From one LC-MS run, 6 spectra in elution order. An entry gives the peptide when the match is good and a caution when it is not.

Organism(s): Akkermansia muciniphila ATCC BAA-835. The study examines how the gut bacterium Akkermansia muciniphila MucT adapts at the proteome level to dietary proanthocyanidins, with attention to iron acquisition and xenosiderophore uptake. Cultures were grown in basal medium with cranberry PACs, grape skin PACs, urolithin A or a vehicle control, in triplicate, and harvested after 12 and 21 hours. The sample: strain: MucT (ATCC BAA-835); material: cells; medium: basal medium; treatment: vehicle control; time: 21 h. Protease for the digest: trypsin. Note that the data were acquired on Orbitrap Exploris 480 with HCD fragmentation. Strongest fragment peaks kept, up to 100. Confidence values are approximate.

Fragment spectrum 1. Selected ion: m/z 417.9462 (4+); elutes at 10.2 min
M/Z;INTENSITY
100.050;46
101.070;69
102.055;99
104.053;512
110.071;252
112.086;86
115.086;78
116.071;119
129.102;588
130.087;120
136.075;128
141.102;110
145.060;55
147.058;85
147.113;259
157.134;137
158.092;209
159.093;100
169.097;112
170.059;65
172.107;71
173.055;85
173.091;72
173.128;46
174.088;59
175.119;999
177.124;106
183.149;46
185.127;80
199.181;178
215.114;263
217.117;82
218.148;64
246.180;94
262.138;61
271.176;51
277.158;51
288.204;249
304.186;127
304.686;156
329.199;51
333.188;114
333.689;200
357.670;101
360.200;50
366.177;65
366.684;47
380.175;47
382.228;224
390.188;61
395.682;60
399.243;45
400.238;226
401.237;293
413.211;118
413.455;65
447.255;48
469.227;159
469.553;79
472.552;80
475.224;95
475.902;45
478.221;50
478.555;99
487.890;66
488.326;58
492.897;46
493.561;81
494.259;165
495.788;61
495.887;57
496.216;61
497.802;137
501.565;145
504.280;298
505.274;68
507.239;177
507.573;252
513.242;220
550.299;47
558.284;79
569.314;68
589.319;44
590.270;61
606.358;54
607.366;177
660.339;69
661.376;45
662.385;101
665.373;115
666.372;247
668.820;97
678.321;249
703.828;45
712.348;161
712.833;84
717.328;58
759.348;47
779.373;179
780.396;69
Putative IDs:
  MNSYRTHTC(pam)SELR: strong
Share of listed intensity explained: 33% | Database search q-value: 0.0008
Matched peaks: 175.119 (y1+); 104.053 (M immonium); 504.280 (y4+); 110.071 (H immonium); 288.204 (y2+); 678.321 (y5+); 513.242 (y12+++); 158.092 (y1-NH3+); 779.373 (y6+); 712.348 (y11++); 136.075 (Y immonium); 102.055 (E immonium); 668.820 (y10++); 475.224 (y11+++); 112.086 (R-NH3 immonium); 390.188 (y6++); 496.216 (b8++); 271.176 (y2-NH3+); 399.243 (y3-H2O+); 703.828 (y11-NH3++)

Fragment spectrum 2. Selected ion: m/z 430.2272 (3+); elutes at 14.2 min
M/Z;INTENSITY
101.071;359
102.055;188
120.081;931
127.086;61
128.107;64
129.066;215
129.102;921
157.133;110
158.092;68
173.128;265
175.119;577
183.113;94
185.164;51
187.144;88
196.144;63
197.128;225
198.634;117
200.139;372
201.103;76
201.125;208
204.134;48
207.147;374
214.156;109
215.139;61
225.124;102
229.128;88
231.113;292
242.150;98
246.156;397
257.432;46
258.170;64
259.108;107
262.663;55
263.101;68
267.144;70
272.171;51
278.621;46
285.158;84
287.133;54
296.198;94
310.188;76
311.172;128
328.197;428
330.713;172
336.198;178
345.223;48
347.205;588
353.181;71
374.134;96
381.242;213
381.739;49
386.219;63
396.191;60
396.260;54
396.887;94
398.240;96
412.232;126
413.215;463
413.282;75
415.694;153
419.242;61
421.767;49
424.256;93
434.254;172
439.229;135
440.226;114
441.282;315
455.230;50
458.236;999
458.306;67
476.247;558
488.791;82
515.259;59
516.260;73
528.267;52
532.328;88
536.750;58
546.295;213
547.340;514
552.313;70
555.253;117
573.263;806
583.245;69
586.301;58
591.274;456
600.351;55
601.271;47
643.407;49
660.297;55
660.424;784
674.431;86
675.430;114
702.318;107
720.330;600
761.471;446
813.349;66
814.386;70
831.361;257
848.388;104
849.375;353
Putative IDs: none found

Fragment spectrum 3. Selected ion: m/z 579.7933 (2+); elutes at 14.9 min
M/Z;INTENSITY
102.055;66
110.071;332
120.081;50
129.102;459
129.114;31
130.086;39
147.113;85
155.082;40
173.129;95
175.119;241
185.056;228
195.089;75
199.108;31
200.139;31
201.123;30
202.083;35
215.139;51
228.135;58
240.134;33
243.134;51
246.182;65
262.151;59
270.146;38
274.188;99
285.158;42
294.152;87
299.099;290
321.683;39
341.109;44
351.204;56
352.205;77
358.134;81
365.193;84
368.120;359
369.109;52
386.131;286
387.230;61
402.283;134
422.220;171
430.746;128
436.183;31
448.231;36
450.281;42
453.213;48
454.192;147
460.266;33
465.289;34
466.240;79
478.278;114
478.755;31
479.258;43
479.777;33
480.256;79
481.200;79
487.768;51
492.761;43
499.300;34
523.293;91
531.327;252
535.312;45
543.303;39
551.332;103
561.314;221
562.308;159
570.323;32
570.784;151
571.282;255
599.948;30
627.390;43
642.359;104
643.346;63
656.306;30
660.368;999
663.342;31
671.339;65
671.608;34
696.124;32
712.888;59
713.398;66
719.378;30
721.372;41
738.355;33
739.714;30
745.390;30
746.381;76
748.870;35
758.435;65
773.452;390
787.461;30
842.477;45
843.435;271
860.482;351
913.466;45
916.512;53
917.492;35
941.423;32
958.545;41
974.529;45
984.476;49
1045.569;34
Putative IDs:
  S(-h2o)DNSIEEKVR: weak
  SD(-h2o)NSIEEKVR: very weak
Matched peaks (best match): 660.368 (y5+); 773.452 (y6+); 368.120 (b4-H2O+); 860.482 (y7+); 299.099 (b3+); 386.131 (b4+); 571.282 (precursor-NH3++); 531.327 (y4+); 175.119 (y1+); 185.056 (b2+); 570.784 (precursor-H2O++); 402.283 (y3+); 430.746 (y7++); 642.359 (y5-H2O+); 274.188 (y2+); 173.129 (SI-CO internal); 358.134 (a4+); 481.200 (b5-H2O+); 102.055 (E immonium); 643.346 (y5-NH3+); 387.230 (y6++); 215.139 (IE-CO internal); 487.768 (y8++); 243.134 (IE internal); 842.477 (y7-H2O+); 974.529 (y8+); 479.258 (y8-NH3++); 321.683 (y5-H2O++); 202.083 (NS internal); 129.114 (R immonium); 201.123 (SI internal)

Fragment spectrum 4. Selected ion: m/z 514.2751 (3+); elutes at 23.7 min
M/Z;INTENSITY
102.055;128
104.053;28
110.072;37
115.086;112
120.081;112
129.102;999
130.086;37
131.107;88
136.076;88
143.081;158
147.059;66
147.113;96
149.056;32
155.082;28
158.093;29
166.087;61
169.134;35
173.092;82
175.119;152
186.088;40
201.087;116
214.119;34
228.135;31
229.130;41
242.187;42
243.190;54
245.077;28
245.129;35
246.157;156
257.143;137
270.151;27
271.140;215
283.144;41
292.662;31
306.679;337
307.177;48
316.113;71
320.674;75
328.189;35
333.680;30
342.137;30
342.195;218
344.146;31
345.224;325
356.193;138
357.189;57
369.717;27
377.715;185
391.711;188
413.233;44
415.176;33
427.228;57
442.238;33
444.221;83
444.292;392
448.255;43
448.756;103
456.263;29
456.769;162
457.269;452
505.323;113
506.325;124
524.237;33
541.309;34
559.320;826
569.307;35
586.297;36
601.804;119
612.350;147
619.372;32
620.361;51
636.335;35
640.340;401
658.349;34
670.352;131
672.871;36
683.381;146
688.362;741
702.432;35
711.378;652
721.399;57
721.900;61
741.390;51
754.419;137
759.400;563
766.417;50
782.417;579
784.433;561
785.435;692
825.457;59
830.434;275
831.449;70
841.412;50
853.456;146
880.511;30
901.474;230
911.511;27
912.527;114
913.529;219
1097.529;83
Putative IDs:
  AERSPVAAAEDVVAR: very strong
Share of listed intensity explained: 55% | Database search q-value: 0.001
Matched peaks: 559.320 (y5+); 688.362 (y6+); 711.378 (b7+); 782.417 (b8+); 759.400 (y7+); 640.340 (b6+); 444.292 (y4+); 345.224 (y3+); 830.434 (y8+); 901.474 (y9+); 271.140 (b5++); 391.711 (b8++); 143.081 (AA internal); 246.157 (y2+); 175.119 (y1+); 612.350 (a6+); 683.381 (a7+); 853.456 (b9+); 356.193 (b7++); 754.419 (a8+); 670.352 (y6-H2O+); 102.055 (E immonium); 201.087 (b2+); 115.086 (AA-CO internal); 1097.529 (b11+); 444.221 (b4+); 173.092 (a2+); 320.674 (b6++); 316.113 (AED internal); 825.457 (a9+); 357.189 (b3+); 427.228 (b9++); 741.390 (y7-H2O+); 229.130 (y2-NH3+); 541.309 (y5-H2O+); 214.119 (AAA internal); 442.238 (y9-H2O++); 344.146 (EDV internal); 158.093 (y1-NH3+); 245.077 (ED internal)

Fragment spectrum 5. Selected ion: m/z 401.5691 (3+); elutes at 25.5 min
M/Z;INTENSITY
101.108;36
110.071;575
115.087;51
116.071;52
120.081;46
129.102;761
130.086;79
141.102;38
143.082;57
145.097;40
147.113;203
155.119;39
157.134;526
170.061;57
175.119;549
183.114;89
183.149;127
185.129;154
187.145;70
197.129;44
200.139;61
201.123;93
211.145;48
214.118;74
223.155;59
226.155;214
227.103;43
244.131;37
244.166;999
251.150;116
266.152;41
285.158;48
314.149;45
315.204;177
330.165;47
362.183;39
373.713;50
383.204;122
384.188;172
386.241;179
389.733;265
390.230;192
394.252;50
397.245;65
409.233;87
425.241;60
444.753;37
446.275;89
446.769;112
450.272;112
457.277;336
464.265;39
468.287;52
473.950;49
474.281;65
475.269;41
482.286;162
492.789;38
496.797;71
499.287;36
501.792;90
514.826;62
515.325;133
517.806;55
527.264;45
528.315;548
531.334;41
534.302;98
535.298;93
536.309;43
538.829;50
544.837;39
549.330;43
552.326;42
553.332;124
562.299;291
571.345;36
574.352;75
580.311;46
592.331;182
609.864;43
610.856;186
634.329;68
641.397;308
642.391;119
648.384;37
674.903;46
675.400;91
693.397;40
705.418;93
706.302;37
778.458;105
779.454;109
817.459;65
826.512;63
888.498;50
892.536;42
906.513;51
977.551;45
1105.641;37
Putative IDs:
  D(-h2o)LTLHIAAAAPK: moderate
  DLT(-h2o)LHIAAAAPK: very weak
Matched peaks (best match): 244.166 (y2+); 129.102 (y1-H2O+); 110.071 (H immonium); 528.315 (y6+); 157.134 (IA-CO internal); 457.277 (y5+); 641.397 (y7+); 562.299 (b5+); 389.733 (y8++); 226.155 (y2-H2O+); 147.113 (y1+); 386.241 (y4+); 315.204 (y3+); 185.129 (IA internal); 251.150 (LH internal); 778.458 (y8+); 534.302 (a5+); 446.275 (y9++); 183.114 (a2+); 409.233 (b8++); 130.086 (y1-NH3+); 214.118 (AAA internal); 496.797 (y10++); 397.245 (a4+); 817.459 (b8+); 425.241 (b4+); 223.155 (LH-CO internal); 143.082 (AA internal); 115.087 (AA-CO internal); 373.713 (b7++); 888.498 (b9+); 285.158 (AAAA internal); 444.753 (b9++); 101.108 (K immonium)

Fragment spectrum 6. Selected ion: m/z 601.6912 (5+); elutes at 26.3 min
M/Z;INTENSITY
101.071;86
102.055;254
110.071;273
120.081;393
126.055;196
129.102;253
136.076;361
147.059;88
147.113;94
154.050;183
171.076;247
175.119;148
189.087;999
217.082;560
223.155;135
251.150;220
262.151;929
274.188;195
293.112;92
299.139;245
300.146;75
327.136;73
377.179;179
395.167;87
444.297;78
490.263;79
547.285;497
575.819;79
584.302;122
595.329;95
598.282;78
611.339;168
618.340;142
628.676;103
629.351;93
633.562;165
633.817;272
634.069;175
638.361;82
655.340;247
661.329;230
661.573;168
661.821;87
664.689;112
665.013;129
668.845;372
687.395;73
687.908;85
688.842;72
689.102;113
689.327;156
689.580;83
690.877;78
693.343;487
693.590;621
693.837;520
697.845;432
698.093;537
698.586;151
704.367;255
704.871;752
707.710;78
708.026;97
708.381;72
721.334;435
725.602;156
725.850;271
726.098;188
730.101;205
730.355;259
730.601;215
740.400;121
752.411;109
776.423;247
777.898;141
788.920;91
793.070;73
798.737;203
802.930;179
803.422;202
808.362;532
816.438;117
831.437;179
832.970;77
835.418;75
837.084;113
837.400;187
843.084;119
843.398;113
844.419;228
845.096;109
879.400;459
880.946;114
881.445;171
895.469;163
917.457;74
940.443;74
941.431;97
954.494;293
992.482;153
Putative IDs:
  SEEQHGSEENGGIRINKFLASC(pam)GIDSR: strong
Share of listed intensity explained: 32% | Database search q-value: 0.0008
Matched peaks: 189.087 (a2+); 262.151 (y2+); 217.082 (b2+); 808.362 (y7+); 547.285 (y5+); 879.400 (y8+); 721.334 (y6+); 120.081 (F immonium); 110.071 (H immonium); 102.055 (E immonium); 844.419 (y23+++); 798.737 (y22+++); 377.179 (y3+); 992.482 (y9+); 175.119 (y1+); 664.689 (y18+++); 395.167 (EQH internal); 101.071 (Q immonium); 490.263 (y4+); 707.710 (y19+++); 598.282 (precursor-NH3^5)